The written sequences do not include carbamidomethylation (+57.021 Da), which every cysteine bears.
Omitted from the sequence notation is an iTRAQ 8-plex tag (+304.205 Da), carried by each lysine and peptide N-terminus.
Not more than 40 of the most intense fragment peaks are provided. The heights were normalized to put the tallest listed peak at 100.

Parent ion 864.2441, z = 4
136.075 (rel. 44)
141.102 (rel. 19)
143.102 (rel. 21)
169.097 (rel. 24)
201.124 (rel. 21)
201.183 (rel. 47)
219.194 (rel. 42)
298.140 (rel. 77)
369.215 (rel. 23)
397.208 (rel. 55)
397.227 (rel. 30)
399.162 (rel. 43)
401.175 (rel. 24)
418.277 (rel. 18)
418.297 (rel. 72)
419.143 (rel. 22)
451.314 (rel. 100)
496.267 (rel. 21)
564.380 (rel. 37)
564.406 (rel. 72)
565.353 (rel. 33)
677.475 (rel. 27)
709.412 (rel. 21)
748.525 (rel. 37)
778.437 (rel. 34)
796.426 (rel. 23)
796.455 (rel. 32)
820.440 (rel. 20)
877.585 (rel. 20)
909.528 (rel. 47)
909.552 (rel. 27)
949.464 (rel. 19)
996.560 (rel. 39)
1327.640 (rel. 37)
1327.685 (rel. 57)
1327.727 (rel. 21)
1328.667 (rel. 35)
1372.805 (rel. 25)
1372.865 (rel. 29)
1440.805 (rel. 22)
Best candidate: LFGSSISSEDLISVSGVVPAEVVEAILK (confidence 90%)
Chemical formula: C142[13C]14H261N35[15N]2O49 | Cleavages seen: 10 of 27 | Neutral mass: 3452.947 Da | Residues the ladder does not order: F2-S4, S8-D10, L11-E24
Interpreted peaks:
* 451.31 = y1
* 298.14 = internal PAE
* 418.30 = b1
* 564.41 = y2
* 1327.69 = b10
* 397.21 = internal VPAE
* 909.53 = b6
* 996.56 = b7
* 748.53 = y4
* 778.44 = b5-H2O
* 796.46 = b5
* 677.48 = y3
* 709.41 = b4

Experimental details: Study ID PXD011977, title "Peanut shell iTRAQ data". Species of origin: Arachis hypogaea. Sample details: run type: fraction series; material: shell; extract: high-pH reversed-phase peptide fraction; itraq channels: mixed treatment conditions. The proteins were cleaved with trypsin. Instrument: TripleTOF 5600.